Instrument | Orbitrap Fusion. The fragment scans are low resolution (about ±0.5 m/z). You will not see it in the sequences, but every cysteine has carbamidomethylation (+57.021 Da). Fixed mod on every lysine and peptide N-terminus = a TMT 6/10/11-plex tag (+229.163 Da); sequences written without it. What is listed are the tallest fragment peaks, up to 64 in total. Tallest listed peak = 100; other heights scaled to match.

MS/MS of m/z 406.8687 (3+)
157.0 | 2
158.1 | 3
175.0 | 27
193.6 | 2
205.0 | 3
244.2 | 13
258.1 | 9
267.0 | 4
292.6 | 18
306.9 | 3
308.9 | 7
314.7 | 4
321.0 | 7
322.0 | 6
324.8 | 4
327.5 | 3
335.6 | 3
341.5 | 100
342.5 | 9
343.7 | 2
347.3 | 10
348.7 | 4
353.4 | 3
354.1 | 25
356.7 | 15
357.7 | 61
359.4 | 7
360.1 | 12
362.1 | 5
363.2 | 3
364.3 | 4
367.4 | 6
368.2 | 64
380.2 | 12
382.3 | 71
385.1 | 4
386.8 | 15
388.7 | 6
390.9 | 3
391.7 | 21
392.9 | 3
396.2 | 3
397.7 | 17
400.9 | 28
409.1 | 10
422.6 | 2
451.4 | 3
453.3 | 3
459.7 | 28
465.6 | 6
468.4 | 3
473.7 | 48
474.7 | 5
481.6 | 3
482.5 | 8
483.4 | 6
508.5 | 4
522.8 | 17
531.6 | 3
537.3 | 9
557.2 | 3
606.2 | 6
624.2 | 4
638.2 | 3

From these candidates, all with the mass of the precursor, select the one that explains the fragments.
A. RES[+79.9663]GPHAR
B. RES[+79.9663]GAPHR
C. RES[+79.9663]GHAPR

B
How many b and y ions does each candidate match? 6 for A, 9 for B and 7 for C.

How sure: 99%
Explained peaks:
y1 175.0
b2++ 258.1
b3-H3PO4++ 292.6
b3++ 341.5
b5-H3PO4++ 356.7
y7-H3PO4++ 368.2
precursor-H2O+++ 400.9
y3 409.1
b7-H3PO4++ 473.7
b7++ 522.8
y5 537.3
y6-H3PO4 606.2